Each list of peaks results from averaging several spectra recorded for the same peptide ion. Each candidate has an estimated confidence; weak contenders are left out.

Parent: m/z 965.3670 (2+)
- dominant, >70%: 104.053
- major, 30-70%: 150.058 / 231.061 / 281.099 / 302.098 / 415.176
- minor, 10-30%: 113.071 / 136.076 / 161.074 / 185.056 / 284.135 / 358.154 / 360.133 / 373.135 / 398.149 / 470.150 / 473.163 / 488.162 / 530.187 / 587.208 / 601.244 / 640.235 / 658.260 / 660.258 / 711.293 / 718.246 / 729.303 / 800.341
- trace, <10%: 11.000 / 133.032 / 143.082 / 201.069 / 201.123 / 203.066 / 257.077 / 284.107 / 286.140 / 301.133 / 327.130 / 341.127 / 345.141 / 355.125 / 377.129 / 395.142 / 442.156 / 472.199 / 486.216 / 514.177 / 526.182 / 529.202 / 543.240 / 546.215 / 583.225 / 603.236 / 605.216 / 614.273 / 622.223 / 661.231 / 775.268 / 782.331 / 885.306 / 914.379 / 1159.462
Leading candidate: N(+0.98)DAADLGAAGGMGGMGGMGGMM
Conf.: 0.99
Close rivals: none in contention
PTMs: deamidation on N1 | Theoretical neutral mass: 1928.7195 Da | Bonds covered: 14 of 21 | Source protein: Chaperonin GroEL (groEL, P0A6F5) | Location: 527-548
Peak labels:
  104.053 Imm-M
  143.082 internal-AA
  150.058 y1
  203.066 a2
  231.061 b2
  281.099 y2
  286.140 internal-DLG
  302.098 b3
  345.141 a4
  355.125 b4-18
  373.135 b4
  377.129 y4-18
  395.142 y4
  470.150 b5-18
  488.162 b5
  526.182 y5
  601.244 b6
  711.293 b8-18
  729.303 b8
  782.331 b9-18
  800.341 b9
  885.306 y10
  914.379 b11
  1159.462 b14

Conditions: The sample was prepared from Escherichia coli. The fragments were produced by HCD.